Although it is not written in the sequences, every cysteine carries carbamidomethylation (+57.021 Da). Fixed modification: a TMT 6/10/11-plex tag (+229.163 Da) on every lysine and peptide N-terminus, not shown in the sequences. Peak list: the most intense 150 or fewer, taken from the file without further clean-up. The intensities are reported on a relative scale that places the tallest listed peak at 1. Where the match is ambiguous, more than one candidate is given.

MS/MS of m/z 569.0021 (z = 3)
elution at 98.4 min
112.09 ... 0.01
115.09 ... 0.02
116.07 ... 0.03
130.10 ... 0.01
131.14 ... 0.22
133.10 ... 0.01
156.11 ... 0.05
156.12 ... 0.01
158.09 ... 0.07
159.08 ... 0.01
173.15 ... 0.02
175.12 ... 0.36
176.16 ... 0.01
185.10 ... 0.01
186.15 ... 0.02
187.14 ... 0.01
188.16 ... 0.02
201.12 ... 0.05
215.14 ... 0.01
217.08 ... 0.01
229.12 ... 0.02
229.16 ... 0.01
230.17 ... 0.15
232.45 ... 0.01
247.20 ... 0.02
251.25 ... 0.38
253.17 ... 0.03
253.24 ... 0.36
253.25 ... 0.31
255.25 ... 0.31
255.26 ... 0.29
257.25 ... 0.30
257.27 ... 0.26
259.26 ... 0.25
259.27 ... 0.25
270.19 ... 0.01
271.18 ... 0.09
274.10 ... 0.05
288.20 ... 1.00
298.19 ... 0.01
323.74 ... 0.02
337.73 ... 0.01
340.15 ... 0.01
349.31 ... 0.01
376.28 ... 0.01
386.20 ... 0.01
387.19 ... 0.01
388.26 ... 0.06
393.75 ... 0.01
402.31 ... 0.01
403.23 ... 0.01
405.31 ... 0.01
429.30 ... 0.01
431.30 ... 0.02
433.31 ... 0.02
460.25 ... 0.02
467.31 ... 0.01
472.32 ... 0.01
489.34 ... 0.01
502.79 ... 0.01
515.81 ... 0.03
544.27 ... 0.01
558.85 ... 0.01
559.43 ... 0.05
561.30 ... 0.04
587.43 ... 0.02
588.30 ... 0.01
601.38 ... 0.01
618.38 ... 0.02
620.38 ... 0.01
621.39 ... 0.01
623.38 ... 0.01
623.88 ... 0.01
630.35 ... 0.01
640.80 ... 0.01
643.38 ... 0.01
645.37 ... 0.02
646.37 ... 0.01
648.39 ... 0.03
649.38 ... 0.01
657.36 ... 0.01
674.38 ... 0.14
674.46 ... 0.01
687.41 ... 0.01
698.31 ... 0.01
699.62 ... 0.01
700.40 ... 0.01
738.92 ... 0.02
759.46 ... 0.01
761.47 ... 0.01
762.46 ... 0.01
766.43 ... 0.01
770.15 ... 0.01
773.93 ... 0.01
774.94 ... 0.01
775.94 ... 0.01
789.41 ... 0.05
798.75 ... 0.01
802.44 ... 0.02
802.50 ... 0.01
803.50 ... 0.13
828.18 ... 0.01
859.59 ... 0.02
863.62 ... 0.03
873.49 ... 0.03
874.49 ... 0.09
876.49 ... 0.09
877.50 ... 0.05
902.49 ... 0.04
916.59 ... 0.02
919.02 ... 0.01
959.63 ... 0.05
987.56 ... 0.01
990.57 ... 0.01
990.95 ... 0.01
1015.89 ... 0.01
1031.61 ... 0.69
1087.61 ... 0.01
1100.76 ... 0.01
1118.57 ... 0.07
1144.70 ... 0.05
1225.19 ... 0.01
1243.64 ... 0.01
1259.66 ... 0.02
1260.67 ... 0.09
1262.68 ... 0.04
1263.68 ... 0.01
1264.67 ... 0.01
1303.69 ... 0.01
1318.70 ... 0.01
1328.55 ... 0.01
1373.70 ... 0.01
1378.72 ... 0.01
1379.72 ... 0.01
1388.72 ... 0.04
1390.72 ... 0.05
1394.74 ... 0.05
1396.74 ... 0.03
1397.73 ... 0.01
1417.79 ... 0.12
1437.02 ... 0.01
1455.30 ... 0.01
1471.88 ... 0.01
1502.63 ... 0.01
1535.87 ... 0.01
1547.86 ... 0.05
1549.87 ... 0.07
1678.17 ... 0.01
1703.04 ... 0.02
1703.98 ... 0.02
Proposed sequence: KSELDITGDIR
Confidence: 0.99
Elemental formula: C68[13C]8H131N17[15N]2O24
Monoisotopic mass: 1703.9823 Da
Precursor neutral mass: 1703.984 Da
Peak assignments: 175.12 y1, 288.20 y2, 403.23 y3, 460.25 y4, 561.30 y5, 674.38 y6, 789.41 y7, 902.49 y8, 1118.57 y10, 587.43 b1, 674.46 b2, 337.73 b2++, 803.50 b3, 916.59 b4, 1031.61 b5, 1144.70 b6, 623.38 b7++, 1417.79 b9, 158.09 y1-NH3, 270.19 y2-H2O, 271.18 y2-NH3, 386.20 y3-NH3, 544.27 y5-NH3, 657.36 y6-NH3, 700.40 b9-H2O++, 559.43 a1, 159.08 internal TG, 187.14 internal IT-CO, 201.12 internal LD-CO, 215.14 internal IT, 217.08 internal SE, 229.12 internal LD, 274.10 internal TGD, 387.19 internal DITG, 112.09 imm. R-NH3, 230.17 whole tag, 131.14 reporter

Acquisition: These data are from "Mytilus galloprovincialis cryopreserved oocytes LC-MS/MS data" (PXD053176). Material from Mytilus galloprovincialis was analysed. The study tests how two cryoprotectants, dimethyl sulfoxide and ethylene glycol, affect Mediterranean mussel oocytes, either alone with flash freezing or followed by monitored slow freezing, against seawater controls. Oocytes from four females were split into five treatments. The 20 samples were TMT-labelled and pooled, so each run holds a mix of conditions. Sample details: material: oocytes; multiplexed conditions: seawater control, DMSO 1.5 M, ethylene glycol 1.5 M, each cryoprotectant with flash freezing or monitored slow freezing; fraction: 4. The digest was prepared with trypsin. The spectra were recorded on LTQ Orbitrap Elite.